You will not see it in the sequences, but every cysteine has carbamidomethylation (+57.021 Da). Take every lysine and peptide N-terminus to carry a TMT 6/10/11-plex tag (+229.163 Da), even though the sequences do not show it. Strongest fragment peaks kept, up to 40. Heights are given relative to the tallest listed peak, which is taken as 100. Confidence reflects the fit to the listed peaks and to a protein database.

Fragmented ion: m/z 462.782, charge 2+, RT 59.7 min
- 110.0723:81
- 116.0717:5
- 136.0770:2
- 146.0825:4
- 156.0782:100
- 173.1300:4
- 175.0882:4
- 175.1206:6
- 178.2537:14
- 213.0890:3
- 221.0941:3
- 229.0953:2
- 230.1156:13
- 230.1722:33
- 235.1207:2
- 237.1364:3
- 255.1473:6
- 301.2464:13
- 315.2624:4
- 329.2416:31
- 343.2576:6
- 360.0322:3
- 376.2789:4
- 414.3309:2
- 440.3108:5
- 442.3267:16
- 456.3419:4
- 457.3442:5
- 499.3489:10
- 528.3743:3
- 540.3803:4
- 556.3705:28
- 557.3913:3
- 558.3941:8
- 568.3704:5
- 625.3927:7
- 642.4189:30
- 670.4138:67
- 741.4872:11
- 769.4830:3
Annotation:
156.0782	y1
255.1473	y2
329.2416	b1
442.3267	b2
499.3489	b3
556.3705	b4
670.4138	b5
769.4830	b6
237.1364	y2-H2O
301.2464	a1
414.3309	a2
528.3743	a4
642.4189	a5
741.4872	a6
229.0953	int. GGN
110.0723	immonium H
230.1722	tag ion
Peptide: VIGGNVH, 0.98
Chemical formula: C38[13C]4H70N11[15N]O11; Calculated monoisotopic mass: 923.5392 Da; Cleavages seen: 6 of 6; Protein's organism: Desulfitobacterium hafniense; Observed mass: 923.549 Da; Cleavage: one end was not made by the enzyme

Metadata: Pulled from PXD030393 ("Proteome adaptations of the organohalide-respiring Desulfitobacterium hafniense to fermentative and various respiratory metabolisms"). The sample material stems from Desulfitobacterium hafniense DCB-2. Sample details: strain: DCB-2; material: cells; extract: OFF-Gel peptide fraction; fraction: 10. enzyme=trypsin. Spectra were acquired by HCD fragmentation; the instrument was Orbitrap Fusion Lumos.